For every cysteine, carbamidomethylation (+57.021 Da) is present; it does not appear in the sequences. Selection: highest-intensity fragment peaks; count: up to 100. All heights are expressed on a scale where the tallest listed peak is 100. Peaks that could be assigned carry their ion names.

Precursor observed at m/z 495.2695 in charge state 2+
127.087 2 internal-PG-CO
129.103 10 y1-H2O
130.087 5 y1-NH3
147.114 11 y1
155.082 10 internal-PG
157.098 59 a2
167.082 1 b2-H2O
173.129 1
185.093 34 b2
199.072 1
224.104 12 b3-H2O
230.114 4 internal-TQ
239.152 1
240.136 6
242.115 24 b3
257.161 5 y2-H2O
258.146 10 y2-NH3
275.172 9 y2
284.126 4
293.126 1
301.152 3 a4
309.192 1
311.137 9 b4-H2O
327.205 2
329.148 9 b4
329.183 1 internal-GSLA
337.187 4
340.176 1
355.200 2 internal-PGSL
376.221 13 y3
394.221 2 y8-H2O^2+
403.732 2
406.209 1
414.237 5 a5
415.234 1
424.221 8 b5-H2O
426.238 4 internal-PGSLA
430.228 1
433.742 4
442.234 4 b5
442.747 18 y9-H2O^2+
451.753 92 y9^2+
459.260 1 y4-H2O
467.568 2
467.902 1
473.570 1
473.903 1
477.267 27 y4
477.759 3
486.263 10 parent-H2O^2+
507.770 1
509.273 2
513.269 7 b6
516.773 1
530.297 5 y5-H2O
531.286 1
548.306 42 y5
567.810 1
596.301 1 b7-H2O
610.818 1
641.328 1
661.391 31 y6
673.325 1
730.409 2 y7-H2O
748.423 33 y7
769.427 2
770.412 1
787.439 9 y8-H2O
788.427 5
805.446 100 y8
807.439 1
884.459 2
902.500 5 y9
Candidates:
1. SPGSLATTQK - 99%
Chemical formula: C41H72N12O16 | Share of listed intensity explained: 91% | Protein: IQ domain-containing protein C (IQCC, Q4KMZ1) | Species: Homo sapiens | Order not fixed by the main ion series: none

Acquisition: Organism: Homo sapiens. The proteins underwent trypsin digestion. Precursor fragmentation: HCD.